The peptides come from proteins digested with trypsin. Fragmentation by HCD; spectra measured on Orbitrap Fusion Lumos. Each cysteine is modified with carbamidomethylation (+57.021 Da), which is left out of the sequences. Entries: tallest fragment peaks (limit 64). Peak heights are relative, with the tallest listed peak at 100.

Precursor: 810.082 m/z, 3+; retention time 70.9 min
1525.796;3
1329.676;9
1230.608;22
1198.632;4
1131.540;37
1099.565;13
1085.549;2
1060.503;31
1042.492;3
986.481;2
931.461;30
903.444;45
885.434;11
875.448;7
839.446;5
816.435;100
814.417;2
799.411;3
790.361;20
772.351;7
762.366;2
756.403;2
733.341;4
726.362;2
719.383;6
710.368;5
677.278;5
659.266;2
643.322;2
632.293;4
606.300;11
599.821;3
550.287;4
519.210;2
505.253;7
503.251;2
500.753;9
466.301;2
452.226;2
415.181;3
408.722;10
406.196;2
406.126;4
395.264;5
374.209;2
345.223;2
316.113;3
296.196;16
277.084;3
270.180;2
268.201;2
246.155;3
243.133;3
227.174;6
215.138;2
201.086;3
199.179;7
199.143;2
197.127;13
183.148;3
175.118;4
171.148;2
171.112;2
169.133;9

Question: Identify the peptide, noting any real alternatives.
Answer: LLM(+15.99)EETGIPVVVAEDPLTCVAR (prob. 0.99)

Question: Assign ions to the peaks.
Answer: 169.13 int PV-CO, 171.11 int GI, 171.15 int VV-CO, 175.12 y1, 197.13 int PV, 199.14 int VV, 199.18 a2, 201.09 int AE, 215.14 int LT, 227.17 b2, 246.16 y2, 270.18 int VVA, 277.08 int M(+15.99)E, 296.20 int PVV, 316.11 int AED, 345.22 y3, 374.21 b3, 395.26 int PVVV, 406.13 int M(+15.99)EE, 408.72 y7++, 415.18 int VAED, 466.30 int PVVVA, 503.25 b4, 505.25 y4, 519.21 int LM(+15.99)EE, 606.30 y5, 632.29 b5, 719.38 y6, 726.36 b7-CH4SO, 733.34 b6, 762.37 a7, 772.35 b7-H2O, 790.36 b7, 799.41 y7-NH3, 816.44 y7, 839.45 y16-H2O++, 875.45 a8, 885.43 b8-H2O, 903.44 b8, 931.46 y8, 1042.49 y9-H2O, 1060.50 y9, 1099.57 b10, 1131.54 y10, 1198.63 b11, 1230.61 y11, 1329.68 y12, 1525.80 y14

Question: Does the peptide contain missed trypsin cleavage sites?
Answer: No, none.

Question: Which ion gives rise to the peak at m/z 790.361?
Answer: You are looking at b7 at m/z 790.361, which corresponds to the first 7 residues (LLMEETG), charge 1+.